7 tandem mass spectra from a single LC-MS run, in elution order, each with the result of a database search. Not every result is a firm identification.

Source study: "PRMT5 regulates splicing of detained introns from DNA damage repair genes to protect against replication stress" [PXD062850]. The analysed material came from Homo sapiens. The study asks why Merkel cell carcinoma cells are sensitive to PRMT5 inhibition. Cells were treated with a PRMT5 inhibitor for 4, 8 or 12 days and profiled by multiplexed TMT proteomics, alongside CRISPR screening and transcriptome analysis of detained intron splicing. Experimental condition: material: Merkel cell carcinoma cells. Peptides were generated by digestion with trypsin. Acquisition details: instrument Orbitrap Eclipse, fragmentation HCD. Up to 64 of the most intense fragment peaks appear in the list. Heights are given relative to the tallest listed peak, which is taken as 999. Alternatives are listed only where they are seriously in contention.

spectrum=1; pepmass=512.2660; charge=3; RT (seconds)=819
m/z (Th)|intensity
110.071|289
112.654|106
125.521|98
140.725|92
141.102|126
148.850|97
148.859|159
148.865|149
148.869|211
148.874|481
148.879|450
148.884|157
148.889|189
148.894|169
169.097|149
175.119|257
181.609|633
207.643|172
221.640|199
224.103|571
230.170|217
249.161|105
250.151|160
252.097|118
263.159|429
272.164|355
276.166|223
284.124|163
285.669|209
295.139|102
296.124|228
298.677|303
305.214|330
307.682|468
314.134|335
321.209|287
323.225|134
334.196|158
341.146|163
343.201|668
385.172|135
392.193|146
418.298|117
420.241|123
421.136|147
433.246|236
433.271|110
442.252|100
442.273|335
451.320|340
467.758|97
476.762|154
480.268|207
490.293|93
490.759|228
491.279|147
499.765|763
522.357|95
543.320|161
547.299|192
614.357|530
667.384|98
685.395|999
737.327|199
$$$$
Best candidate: no reliable match

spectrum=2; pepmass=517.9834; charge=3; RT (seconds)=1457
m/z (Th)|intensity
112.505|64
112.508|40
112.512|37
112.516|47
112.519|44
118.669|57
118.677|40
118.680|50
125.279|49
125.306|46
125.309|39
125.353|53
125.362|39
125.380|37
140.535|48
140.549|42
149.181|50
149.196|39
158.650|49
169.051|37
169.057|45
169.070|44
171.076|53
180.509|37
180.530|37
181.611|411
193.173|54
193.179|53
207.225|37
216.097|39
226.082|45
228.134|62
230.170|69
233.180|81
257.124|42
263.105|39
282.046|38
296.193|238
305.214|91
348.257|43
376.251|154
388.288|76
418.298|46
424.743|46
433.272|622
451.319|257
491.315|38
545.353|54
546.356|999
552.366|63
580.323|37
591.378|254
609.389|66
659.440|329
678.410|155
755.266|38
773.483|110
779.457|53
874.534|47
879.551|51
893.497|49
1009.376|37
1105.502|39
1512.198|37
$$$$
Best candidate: no confident match

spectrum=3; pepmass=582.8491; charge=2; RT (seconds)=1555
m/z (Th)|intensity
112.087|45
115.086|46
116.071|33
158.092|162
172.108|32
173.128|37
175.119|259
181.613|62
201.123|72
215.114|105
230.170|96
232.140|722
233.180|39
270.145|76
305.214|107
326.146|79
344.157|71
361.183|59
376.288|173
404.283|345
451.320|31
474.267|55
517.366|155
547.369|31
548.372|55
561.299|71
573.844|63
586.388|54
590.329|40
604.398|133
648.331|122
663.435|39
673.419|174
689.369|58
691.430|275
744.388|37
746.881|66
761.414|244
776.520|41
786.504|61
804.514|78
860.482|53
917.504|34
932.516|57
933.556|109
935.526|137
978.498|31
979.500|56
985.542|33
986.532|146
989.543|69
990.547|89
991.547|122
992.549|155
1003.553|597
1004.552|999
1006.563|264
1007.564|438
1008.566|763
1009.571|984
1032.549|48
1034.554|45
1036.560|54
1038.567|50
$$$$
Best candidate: [+304.2071]-VLSSIEGR
Confidence: 0.99
Annotated peaks:
175.119 → y1
232.140 → y2
361.183 → y3
474.267 → y4
561.299 → y5
648.331 → y6
761.414 → y7
404.283 → b1
517.366 → b2
604.398 → b3
691.430 → b4
804.514 → b5
933.556 → b6
158.092 → y1-NH3
215.114 → y2-NH3
344.157 → y3-NH3
744.388 → y7-NH3
586.388 → b3-H2O
673.419 → b4-H2O
786.504 → b5-H2O
376.288 → a1
663.435 → a4
776.520 → a5
573.844 → precursor-H2O++
112.087 → imm R-NH3
305.214 → whole tag

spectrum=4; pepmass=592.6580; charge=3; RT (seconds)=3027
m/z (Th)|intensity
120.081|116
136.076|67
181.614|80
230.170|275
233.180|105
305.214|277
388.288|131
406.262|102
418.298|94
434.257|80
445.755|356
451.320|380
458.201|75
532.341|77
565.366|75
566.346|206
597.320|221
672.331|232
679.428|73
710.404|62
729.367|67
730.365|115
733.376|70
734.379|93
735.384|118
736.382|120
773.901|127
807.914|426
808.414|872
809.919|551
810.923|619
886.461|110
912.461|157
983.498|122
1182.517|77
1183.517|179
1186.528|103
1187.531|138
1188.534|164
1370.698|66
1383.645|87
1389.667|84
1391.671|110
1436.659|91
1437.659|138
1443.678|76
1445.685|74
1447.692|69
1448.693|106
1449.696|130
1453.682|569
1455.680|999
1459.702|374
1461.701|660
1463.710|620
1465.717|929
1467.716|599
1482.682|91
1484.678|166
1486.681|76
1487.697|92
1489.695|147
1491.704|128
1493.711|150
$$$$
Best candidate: no peptide assigned

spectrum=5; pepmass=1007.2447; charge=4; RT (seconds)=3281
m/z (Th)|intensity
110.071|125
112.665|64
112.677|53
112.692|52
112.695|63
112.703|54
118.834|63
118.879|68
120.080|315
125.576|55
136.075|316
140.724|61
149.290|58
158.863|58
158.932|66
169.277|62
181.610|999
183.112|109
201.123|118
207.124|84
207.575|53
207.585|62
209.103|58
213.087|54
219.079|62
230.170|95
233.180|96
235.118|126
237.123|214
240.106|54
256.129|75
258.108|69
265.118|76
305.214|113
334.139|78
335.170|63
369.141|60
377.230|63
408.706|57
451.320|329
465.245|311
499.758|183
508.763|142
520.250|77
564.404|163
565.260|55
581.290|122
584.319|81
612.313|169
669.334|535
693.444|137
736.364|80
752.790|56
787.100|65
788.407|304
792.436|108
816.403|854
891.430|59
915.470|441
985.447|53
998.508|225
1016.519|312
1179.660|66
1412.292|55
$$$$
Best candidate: [+304.2071]-C[+57.0215]FGFVTYSNVEEADAAM[+15.9949]AASPHAVDGNTVELK[+304.2071] selected as M+1
Confidence: 0.85
Other possibilities: anything else (prob. 0.15)
Annotated peaks:
451.320 → y1
564.404 → y2
693.444 → y3
1179.660 → y8
792.436 → y12++
465.245 → b1
612.313 → b2
669.334 → b3
816.403 → b4
915.470 → b5
1016.519 → b6
998.508 → b6-H2O
584.319 → a2
788.407 → a4
183.112 → int(VT-H2O)
201.123 → int(VT)
207.124 → int(PH-CO)
209.103 → int(HA)
219.079 → int(AM[+15.9949])
235.118 → int(PH)
237.123 → int(TY-CO)
256.129 → int(ASP)
258.108 → int(ADA)
265.118 → int(TY)
520.250 → int(PHAVD)
110.071 → imm H
120.080 → imm F
136.075 → imm Y
305.214 → whole tag

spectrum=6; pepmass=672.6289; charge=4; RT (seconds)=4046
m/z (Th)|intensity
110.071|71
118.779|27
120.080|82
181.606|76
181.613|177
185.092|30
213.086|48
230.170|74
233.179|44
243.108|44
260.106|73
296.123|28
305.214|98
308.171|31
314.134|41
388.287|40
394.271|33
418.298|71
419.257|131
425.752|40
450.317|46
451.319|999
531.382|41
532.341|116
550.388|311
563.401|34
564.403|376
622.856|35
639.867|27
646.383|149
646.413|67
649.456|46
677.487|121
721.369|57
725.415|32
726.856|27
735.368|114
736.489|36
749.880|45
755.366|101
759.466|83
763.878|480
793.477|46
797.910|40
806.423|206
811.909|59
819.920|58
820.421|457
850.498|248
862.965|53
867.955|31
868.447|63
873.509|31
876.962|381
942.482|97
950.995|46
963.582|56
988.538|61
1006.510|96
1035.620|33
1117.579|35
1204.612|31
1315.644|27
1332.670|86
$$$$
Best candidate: [+304.2071]-LIDFGIANQMQPDTTSVVK[+304.2071] selected as M+2
Confidence: 0.98
Annotated peaks:
451.319 → y1
550.388 → y2
649.456 → y3
736.489 → y4
639.867 → y9++
418.298 → b1
531.382 → b2
646.413 → b3
793.477 → b4
850.498 → b5
963.582 → b6
296.123 → int(PDT-H2O)
314.134 → int(PDT)
120.080 → imm F
305.214 → whole tag

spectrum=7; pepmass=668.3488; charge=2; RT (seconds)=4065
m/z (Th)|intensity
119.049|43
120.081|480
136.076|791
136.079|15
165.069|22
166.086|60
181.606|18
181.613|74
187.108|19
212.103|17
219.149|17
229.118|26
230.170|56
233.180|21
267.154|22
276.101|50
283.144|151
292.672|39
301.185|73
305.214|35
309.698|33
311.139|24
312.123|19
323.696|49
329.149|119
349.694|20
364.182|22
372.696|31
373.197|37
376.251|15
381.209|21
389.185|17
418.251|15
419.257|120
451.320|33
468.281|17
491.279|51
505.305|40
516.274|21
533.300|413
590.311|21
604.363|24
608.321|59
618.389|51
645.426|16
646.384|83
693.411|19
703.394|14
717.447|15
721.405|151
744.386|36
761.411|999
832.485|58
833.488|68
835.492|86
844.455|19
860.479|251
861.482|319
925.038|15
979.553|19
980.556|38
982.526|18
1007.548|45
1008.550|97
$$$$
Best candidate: [+304.2071]-NNIDVFYF
Confidence: 0.99
Annotated peaks:
166.086 → y1
329.149 → y2
419.257 → b1
533.300 → b2
646.384 → b3
761.411 → b4
860.479 → b5
1007.548 → b6
311.139 → y2-H2O
516.274 → b2-NH3
744.386 → b4-NH3
505.305 → a2
618.389 → a3
832.485 → a5
979.553 → a6
229.118 → int(ID)
120.081 → imm F
136.076 → imm Y
305.214 → whole tag